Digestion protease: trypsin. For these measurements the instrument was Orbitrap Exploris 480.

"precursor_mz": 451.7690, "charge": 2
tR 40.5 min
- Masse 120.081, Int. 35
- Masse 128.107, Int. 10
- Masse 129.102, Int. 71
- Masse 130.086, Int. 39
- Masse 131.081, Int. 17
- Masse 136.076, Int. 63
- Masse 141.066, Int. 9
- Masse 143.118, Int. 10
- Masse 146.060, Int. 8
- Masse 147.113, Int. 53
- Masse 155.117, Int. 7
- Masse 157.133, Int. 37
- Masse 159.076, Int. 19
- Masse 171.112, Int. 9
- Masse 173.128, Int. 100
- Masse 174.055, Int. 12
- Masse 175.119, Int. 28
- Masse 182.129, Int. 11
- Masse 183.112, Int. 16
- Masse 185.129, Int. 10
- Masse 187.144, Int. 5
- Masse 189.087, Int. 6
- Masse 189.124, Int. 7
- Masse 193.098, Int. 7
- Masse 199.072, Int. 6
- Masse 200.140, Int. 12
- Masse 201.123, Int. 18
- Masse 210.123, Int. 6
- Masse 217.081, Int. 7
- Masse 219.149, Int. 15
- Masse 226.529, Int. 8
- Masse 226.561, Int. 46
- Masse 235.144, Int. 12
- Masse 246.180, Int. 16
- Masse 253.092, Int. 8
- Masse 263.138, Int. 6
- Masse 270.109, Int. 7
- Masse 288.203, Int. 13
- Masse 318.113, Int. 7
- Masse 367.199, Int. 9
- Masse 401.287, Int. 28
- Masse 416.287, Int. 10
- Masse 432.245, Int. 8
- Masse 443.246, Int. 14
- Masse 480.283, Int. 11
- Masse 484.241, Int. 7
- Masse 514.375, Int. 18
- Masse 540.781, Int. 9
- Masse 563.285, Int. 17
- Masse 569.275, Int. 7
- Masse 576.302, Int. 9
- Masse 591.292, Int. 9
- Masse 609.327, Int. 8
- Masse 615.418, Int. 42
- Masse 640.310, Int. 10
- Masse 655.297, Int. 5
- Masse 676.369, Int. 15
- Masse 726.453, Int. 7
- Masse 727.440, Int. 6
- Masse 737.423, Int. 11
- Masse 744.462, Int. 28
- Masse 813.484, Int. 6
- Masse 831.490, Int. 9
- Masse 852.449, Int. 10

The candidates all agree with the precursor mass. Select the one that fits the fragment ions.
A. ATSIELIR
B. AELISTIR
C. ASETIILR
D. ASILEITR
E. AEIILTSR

C

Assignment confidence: 99%
Labelled peaks: 615.418 = y5, 744.462 = y6, 401.287 = y3, 175.119 = y1, 159.076 = b2, 514.375 = y4, 131.081 = a2, 288.203 = y2, 831.490 = y7, 141.066 = b2-18, 726.453 = y6-18, 270.109 = b3-18, 484.241 = b5-18, 813.484 = y7-18, 727.440 = y6-17